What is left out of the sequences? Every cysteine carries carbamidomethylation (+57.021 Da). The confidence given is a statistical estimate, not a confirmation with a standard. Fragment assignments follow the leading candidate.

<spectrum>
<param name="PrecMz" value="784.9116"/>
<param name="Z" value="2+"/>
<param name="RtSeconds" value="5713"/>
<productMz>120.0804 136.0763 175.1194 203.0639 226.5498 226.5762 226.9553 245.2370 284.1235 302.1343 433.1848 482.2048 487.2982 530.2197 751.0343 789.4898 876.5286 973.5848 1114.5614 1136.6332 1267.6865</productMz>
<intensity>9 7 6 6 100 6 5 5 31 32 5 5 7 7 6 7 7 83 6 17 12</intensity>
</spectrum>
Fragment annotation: 175.1194 -> y_1 +R, 789.4898 -> y_7, 876.5286 -> y_8 +S, 973.5848 -> y_9 +P, 487.2982 -> y_9^2, 1136.6332 -> y_10 +Y, 1267.6865 -> y_11 +M, 203.0639 -> b_2 +DS, 302.1343 -> b_3 +V, 284.1235 -> b_3-H2O, 120.0804 -> imm. F, 136.0763 -> imm. Y
Call: DSVMYPSGAILIFR
Reliability: 99%
Modifications: none | Molecular formula: C72H113N17O20S | Bond coverage: 7 of 13 | Stretches of unproven order: D1-S2, G8-F13

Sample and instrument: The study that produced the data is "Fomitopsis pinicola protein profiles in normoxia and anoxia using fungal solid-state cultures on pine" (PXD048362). Derived from Fomitopsis pinicola. Protein digestion was performed with trypsin. Spectra were acquired on Orbitrap Exploris 480.